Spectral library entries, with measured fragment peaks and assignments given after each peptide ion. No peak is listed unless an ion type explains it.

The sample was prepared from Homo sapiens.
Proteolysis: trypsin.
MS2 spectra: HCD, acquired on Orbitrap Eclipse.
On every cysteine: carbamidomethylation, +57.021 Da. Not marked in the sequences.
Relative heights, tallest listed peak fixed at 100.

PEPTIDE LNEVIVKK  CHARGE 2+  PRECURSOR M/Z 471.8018
129.102	94	y(1)-H2O
130.086	21	y(1)-NH3
147.113	32	y(1)
200.139	15	a(2)
211.107	22	b(2)-NH3
228.134	53	b(2)
228.170	21	int VK
244.093	18	int NE
275.208	44	y(2)
342.202	16	int EVI
343.160	22	int NEV
357.175	26	b(3)
374.276	28	y(3)
415.261	19	y(7)^2
439.219	12	b(4)-NH3
456.244	29	b(4)
487.359	50	y(4)
586.427	49	y(5)
697.463	13	y(6)-H2O
715.470	85	y(6)
812.487	31	y(7)-NH3
829.512	100	y(7)
Match probability: 0.99

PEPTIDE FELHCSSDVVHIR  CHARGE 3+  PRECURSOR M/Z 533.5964
120.081	100	immonium F
175.119	12	y(1)
213.134	10	y(3)^2
249.122	37	a(2)
262.668	6	y(4)^2
277.119	9	b(2)
288.202	8	y(2)
425.261	31	y(3)
524.330	18	y(4)
605.295	14	y(10)^2
623.400	7	y(5)
912.493	7	y(8)
976.385	10	b(8)
1072.519	10	y(9)
1075.458	5	b(9)
Match probability: 0.99

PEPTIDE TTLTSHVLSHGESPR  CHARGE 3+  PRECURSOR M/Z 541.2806
175.105	12	a(2)
175.121	12	y(1)
185.092	13	b(2)-H2O
203.103	19	b(2)
272.171	100	y(2)
298.176	9	b(3)-H2O
341.666	9	y(6)^2
436.221	13	y(12)^3
545.262	28	y(5)
559.791	19	y(10)^2
603.302	30	y(11)^2
653.829	40	y(12)^2
682.325	14	y(6)
710.369	39	y(13)^2
769.354	34	y(7)
882.439	42	y(8)
981.508	16	y(9)
Match probability: 0.99